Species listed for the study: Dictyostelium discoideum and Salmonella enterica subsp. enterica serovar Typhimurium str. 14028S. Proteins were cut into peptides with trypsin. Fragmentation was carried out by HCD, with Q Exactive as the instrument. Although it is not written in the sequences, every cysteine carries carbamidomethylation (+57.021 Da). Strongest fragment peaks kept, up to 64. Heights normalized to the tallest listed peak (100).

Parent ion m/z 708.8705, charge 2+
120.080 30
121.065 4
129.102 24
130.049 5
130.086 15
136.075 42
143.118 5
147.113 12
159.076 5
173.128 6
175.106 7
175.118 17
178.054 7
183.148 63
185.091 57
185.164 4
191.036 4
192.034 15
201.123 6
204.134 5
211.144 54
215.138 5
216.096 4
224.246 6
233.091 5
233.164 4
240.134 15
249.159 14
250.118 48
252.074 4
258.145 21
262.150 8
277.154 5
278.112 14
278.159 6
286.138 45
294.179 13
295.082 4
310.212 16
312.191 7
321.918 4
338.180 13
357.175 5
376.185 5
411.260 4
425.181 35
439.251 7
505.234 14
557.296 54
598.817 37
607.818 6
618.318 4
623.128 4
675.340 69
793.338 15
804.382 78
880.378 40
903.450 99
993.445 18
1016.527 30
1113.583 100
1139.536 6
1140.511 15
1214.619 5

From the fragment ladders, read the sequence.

With m/z 708.8705 and charge 2+, the precursor has a neutral mass of 1415.726 Da.

Series: y; read from: C-terminus; start: water plus a proton (19.018):
y1 175.118: +156.100 = R
y2 262.150: +87.032 = S
y4 505.234: +243.084 = a gap (could be D + Q, or E + N, or G + W, in either order)
y5 618.318: +113.084 = L/I
y6 675.340: +57.022 = G
y7 804.382: +129.042 = E
y8 903.450: +99.068 = V
y9 1016.527: +113.077 = L/I
y10 1113.583: +97.056 = P
End of the y ladder to MH+: 303.15 = a gap (could be F + R, or M(+15.99) + R, in either order)

Sequence with mass gaps: (303.15 Da)PLVEGL(243.084 Da)SR. I and L are not distinguished.

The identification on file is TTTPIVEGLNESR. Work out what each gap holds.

Gap 303.15 -> TTT (303.143)
Gap 243.084 -> NE (243.086)
The peptide's calculated mass is 1415.726 Da.

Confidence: confident, 99%
Fragment annotation: 1113.583: y10+ | 903.450: y8+ | 804.382: y7+ | 675.340: y6+ | 183.148: int PI-CO | 185.091: b2-H2O+ | 557.296: y10++ | 211.144: int PI | 286.138: b3-H2O+ | 598.817: y11-H2O++ | 1016.527: y9+ | 175.118: y1+ | 310.212: int PIV | 505.234: y4+ | 294.179: int TPI-H2O | 262.150: y2+ | 175.106: a2+ | 312.191: int TPI | 439.251: int PIVE | 607.818: y11++ | 357.175: int LNE | 411.260: int TPIV | 618.318: y5+